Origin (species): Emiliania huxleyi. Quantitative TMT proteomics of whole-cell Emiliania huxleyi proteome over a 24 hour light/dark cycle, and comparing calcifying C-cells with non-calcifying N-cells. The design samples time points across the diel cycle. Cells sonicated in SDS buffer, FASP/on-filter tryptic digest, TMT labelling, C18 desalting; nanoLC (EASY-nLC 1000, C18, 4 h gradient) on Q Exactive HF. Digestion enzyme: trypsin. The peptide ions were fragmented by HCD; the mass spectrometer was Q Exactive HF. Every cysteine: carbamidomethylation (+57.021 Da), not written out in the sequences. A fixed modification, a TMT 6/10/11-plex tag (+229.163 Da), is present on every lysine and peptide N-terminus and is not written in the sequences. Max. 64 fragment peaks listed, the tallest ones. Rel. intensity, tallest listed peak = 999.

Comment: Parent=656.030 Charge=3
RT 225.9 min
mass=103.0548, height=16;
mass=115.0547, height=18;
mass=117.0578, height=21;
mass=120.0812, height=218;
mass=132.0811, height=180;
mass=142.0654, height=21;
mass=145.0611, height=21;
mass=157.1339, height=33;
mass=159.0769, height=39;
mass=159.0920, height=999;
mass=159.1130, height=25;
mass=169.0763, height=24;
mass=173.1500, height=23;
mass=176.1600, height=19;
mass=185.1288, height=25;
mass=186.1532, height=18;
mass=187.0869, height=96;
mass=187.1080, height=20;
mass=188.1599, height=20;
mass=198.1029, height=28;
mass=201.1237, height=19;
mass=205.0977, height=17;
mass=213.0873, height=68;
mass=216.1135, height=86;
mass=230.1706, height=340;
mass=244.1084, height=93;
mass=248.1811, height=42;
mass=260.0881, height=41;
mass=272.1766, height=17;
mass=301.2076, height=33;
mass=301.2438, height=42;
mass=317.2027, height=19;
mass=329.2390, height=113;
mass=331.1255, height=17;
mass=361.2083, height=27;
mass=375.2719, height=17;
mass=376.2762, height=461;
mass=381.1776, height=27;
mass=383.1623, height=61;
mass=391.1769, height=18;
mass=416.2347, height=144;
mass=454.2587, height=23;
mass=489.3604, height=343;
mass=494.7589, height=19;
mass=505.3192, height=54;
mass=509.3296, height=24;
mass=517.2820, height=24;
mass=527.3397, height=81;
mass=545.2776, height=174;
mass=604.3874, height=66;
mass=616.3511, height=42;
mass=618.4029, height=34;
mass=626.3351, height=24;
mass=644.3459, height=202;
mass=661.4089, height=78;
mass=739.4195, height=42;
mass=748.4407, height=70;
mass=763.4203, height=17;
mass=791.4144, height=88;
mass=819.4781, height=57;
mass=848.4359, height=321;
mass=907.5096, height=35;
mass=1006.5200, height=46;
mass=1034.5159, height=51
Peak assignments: 376.2762: y1 | 489.3604: y2 | 604.3874: y3 | 661.4089: y4 | 748.4407: y5 | 819.4781: y6 | 301.2076: b1 | 416.2347: b2 | 545.2776: b3 | 644.3459: b4 | 791.4144: b5 | 848.4359: b6 | 1034.5159: b7 | 626.3351: b4-18 | 517.2820: a3 | 616.3511: a4 | 763.4203: a5 | 1006.5200: a7 | 145.0611: SG internal | 157.1339: IA-28 internal | 159.0769: AS internal | 185.1288: IA internal | 205.0977: FG internal | 216.1135: GW-28 internal | 244.1084: GW internal | 260.0881: SGD internal | 331.1255: ASGD internal | 391.1769: FGW internal | 120.0812: Imm-F | 159.0920: Imm-W | 230.1706: cleaved tag
Rank 1: ADEVFGWIASGDLK
Certainty: very strong
Alternative assignments: n/a
Modified residues: only the fixed ones; Formula: C85[13C]8H142N18[15N]2O26; Matched intensity: 76%; Backbone bonds with an ion: 13 of 13